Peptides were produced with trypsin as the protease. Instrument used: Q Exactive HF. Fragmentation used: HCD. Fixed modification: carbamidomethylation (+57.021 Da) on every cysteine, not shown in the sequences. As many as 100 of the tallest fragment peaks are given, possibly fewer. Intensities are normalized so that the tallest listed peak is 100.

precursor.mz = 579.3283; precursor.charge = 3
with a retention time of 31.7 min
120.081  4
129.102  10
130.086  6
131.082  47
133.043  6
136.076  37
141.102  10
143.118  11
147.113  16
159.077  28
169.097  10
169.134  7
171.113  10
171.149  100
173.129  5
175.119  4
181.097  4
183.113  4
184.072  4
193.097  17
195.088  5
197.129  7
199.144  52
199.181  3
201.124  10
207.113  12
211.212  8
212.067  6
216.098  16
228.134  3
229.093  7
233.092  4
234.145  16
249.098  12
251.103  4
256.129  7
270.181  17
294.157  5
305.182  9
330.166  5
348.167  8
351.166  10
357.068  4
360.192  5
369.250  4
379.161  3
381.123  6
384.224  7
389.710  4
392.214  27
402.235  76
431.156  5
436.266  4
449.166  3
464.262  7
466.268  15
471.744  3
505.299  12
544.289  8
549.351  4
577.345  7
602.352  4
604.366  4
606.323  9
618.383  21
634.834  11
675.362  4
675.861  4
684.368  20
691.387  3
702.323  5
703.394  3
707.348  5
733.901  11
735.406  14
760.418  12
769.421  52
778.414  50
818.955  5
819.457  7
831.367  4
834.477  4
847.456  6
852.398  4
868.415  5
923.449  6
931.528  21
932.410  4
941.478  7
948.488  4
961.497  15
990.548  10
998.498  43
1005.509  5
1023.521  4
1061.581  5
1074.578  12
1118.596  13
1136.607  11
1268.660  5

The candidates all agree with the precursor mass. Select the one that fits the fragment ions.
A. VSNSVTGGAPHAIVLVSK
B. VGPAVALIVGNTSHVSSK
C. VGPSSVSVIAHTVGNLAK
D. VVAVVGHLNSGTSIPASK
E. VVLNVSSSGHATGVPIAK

It's D: VVAVVGHLNSGTSIPASK. A count of matched b and y ions gives 3 for A, 3 for B, 2 for C, 20 for D and 5 for E.

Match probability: 99%
Assignments:
129.102: y1-18
130.086: y1-17
147.113: y1
171.149: a2
199.144: b2
234.145: y2
256.129: int PAS
270.181: b3
294.157: int VGH
305.182: y3
369.250: b4
384.224: y4-18
402.235: y4
602.352: y6
606.323: y12(2+)
634.834: y13(2+)
675.362: y14-18(2+)
675.861: y14-17(2+)
684.368: y14(2+)
703.394: y7
733.901: y15(2+)
760.418: y8
769.421: y16(2+)
818.955: y17(2+)
819.457: y17(2+) 13C
847.456: y9
961.497: y10
1074.578: y11
1268.660: y13